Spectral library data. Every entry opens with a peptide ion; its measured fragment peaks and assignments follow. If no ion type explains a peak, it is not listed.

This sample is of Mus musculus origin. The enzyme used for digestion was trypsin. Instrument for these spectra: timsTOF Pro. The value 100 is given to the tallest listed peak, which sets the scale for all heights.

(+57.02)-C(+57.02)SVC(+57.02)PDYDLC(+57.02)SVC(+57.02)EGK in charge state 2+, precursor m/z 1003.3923
386.1461 12 b3-H2O
404.1572 9 b3
493.2008 7 y4
564.1840 22 b4
592.2747 3 y5
679.3073 11 y6
839.3336 9 y7
894.8710 5 y15^2
939.3257 2 b7
940.3229 3 b7 iso1
994.3880 3 precursor-H2O^2
1067.4495 3 y9
1345.5430 2 y11
1442.5767 5 y12
1602.6207 9 y13
2005.7750 100 precursor
Assignment confidence: good